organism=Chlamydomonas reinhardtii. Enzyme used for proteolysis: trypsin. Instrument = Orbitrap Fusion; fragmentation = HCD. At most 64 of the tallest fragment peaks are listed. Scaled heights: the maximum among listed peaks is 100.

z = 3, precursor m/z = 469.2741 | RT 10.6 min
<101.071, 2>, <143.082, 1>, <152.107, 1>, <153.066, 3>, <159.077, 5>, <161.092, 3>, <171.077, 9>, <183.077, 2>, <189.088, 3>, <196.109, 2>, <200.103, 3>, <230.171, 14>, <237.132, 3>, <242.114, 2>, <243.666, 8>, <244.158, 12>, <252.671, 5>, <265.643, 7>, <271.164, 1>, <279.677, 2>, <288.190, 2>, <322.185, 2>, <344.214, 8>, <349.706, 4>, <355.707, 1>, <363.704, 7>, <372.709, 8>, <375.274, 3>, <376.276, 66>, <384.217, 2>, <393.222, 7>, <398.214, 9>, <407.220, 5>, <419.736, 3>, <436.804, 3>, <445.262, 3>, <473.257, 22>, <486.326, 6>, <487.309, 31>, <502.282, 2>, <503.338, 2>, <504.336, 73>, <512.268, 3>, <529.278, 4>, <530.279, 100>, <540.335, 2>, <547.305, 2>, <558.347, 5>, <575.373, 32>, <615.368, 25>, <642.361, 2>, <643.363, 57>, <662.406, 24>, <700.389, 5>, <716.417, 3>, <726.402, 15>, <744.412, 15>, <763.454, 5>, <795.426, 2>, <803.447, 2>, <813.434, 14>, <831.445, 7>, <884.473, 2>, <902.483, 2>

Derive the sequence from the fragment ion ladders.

The precursor appears at m/z 469.2741 with charge 3+; its neutral mass is 1404.800 Da.

y ions, from the C-terminus, starting at water plus a proton (19.018):
y1 376.276: +357.258 = K(+229.16)
y2 504.336: +128.060 = Q
y3 575.373: +71.037 = A
y4 662.406: +87.033 = S
y5 763.454: +101.048 = T
Remaining mass between the last y ion and MH+: 642.35 = an unassigned stretch

Reading the b ions from the N-terminus, with a proton (1.007) as the start:
b1 344.214: +343.207 = N with the terminal +229.16
b2 473.257: +129.043 = E
b3 530.279: +57.022 = G
b4 643.363: +113.084 = L/I
b5 744.412: +101.049 = T
b6 831.445: +87.033 = S
b7 902.483: +71.038 = A
MH+ minus water minus the last b ion: 485.31 = maybe K(+229.16) + Q; order not shown

The peptide matched here is (tmt)-NEGLTSAQK(tmt); its mass is calculated as 1404.798 Da. Caveat: nothing in these steps tells L from I.

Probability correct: 0.99
Peak identities: y1 376.276, y2 504.336, y2 2+ 252.671, y3 575.373, y3 2+ 288.190, y4 662.406, y5 763.454, b1 344.214, b2 473.257, b3 530.279, b4 643.363, b5 744.412, b6 831.445, b7 902.483, y2-H2O 486.326, y2-NH3 487.309, y2-NH3 2+ 244.158, y3-NH3 558.347, y3-NH3 2+ 279.677, b3-H2O 512.268, b5-H2O 726.402, b6-H2O 813.434, b7-H2O 884.473, a2 445.262, a3 502.282, a4 615.368, a5 716.417, a6 803.447, int. SA 159.077, int. TS-CO 161.092, int. TS-H2O 171.077, int. TS 189.088, int. AQ 200.103, Q immonium 101.071, whole tag 230.171